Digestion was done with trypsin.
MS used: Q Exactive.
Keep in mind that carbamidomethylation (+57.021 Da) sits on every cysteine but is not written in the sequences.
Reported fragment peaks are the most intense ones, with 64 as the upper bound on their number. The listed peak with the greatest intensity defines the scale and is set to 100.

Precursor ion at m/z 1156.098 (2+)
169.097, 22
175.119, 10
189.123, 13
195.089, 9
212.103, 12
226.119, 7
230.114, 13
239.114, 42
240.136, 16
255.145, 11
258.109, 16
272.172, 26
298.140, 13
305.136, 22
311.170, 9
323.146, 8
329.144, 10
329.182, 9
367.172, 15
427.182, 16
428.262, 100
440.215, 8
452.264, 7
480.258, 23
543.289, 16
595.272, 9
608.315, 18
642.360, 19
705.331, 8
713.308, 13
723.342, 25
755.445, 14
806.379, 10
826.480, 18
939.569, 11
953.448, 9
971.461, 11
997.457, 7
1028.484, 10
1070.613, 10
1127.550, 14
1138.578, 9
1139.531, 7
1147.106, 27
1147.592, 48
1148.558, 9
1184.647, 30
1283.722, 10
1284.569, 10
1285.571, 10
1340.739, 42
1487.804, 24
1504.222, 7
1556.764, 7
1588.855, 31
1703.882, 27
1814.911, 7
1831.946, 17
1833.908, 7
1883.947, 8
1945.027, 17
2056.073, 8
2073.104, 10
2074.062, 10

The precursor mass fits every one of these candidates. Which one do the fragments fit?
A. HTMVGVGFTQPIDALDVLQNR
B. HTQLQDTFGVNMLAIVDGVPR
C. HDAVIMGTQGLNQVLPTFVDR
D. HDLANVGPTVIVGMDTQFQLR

Choose B, HTQLQDTFGVNMLAIVDGVPR.

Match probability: 0.99
Peaks accounted for: y1 (175.119) | y2 (272.172) | y4 (428.262) | y5 (543.289) | y6 (642.360) | y7 (755.445) | y8 (826.480) | y9 (939.569) | y10 (1070.613) | y11 (1184.647) | y12 (1283.722) | y13 (1340.739) | y14 (1487.804) | y15 (1588.855) | y16 (1703.882) | y17 (1831.946) | y18 (1945.027) | y19 (2073.104) | b2 (239.114) | b3 (367.172) | b4 (480.258) | b5 (608.315) | b6 (723.342) | b8 (971.461) | b9 (1028.484) | b10 (1127.550) | b14 (1556.764) | b17 (1883.947) | y2-NH3 (255.145) | y17-NH3 (1814.911) | y19-NH3 (2056.073) | b6-H2O (705.331) | b7-H2O (806.379) | b8-H2O (953.448) | a4 (452.264) | p-H2O++ (1147.106) | p-NH3++ (1147.592) | internal TQ-H2O (212.103) | internal TQ (230.114)